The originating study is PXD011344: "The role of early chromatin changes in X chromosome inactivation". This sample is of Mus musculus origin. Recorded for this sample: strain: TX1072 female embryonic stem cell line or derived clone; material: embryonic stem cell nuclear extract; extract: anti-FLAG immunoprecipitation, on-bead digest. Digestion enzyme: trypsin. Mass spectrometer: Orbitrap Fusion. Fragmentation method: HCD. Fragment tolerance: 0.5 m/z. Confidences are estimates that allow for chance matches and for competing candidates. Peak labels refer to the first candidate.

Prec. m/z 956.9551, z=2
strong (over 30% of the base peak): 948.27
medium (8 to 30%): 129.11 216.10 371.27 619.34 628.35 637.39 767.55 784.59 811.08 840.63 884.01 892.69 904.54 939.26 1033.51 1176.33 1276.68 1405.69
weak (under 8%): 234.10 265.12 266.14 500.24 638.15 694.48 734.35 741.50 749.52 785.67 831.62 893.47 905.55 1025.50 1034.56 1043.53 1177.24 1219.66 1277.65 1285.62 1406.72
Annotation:
y2: 234.10
y3: 371.27
y4: 500.24
y5: 628.35
y6: 741.50
y7: 904.54
y8: 1033.51
y9: 1219.66
y10: 1276.68
y11: 1405.69
y12 2+: 767.55
y13 2+: 811.08
y14 2+: 892.69
b5: 637.39
b10: 1285.62
b13 2+: 840.63
y1-H2O: 129.11
y2-H2O: 216.10
b5-H2O: 619.34
a2: 265.12
precursor-H2O 2+: 948.27
y7 isotope: 905.55
y8 isotope: 1034.56
y10 isotope: 1277.65
y11 isotope: 1406.72
Best hit: EYSKEGWEYLKEHSK
Conf.: high, 99%
Monoisotopic mass: 1911.9003 Da | Matched intensity: 76% | Bond coverage: 13 of 14